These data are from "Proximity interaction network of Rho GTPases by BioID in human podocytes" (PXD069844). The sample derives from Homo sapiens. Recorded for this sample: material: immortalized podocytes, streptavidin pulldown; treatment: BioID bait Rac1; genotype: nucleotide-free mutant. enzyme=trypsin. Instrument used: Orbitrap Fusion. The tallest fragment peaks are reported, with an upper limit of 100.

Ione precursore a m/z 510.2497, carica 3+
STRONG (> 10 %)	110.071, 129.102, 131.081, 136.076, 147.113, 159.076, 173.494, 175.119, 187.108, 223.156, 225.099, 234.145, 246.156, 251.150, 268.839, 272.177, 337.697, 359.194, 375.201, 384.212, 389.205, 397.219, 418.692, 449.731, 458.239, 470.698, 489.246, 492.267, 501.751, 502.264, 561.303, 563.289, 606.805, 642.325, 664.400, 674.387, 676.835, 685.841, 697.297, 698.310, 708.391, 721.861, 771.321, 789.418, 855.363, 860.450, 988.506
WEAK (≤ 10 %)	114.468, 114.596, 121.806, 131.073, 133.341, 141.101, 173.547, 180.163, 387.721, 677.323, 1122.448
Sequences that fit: {"SASASHQADIK[+58.0055]EAR": "75%", "anything else": "25%"}
Observed mass: 1527.727 Da
Assignments: 110.07: H immonium, 131.08: a2, 159.08: b2, 175.12: y1, 225.10: int(SH), 246.16: y2, 337.70: y5++, 375.20: y3, 561.30: y4, 563.29: y9++, 606.81: y10++, 642.33: y11++, 674.39: y5, 676.84: y12-H2O++, 677.32: y12-NH3++, 685.84: y12++, 789.42: y6, 855.36: b9, 860.45: y7, 988.51: y8